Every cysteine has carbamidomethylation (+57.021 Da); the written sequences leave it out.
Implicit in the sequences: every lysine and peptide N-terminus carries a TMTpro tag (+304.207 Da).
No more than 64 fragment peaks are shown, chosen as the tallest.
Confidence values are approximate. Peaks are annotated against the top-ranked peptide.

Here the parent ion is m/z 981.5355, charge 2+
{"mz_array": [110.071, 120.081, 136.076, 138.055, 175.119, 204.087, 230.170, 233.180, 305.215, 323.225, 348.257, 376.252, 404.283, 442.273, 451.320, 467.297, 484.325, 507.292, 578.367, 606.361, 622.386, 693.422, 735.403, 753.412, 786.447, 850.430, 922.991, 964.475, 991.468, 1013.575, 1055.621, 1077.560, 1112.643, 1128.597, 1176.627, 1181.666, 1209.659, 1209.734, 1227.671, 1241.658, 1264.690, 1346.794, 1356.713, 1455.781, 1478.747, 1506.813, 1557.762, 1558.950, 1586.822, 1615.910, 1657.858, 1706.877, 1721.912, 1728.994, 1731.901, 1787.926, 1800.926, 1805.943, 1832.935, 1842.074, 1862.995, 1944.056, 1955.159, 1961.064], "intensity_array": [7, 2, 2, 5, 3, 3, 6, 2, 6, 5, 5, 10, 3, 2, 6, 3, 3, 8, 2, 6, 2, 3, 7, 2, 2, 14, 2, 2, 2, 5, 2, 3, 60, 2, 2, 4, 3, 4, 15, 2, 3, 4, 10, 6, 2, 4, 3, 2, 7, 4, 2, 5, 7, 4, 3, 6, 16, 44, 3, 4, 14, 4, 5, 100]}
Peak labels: 305.22 [intact tag], 348.26 [a1], 376.25 [b1], 467.30 [y4-NH3], 484.33 [y4], 507.29 [b2], 578.37 [a3], 606.36 [b3], 735.40 [b4], 786.45 [y7], 850.43 [b5], 922.99 [b15++], 964.48 [b7], 1055.62 [y10], 1077.56 [b8], 1112.64 [y11], 1176.63 [b9], 1209.66 [y12-H2O], 1227.67 [y12], 1356.71 [y13], 1455.78 [y14], 1478.75 [b12], 1586.82 [y15]
Sequence: AMVEN[+0.9840]GGLVTSNPLRV, secure
Modified residues: deamidation on N5
Chemical formula: C78[13C]7H145N21[15N]2O27S
Precursor mass error: -0.6 ppm
Matched intensity: 37%
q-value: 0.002
Species: Rattus norvegicus
Observed mass: 1961.056 Da
Order not shown by the fragments: T10-N12, P13-R15

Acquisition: The sample material stems from Rattus norvegicus. The sample: material: hippocampus; time: young adult (8 weeks old at start); tmt mix: ethanol gavage and water gavage rats; fraction: 1. Proteolysis was carried out with trypsin. Instrument: Q Exactive HF.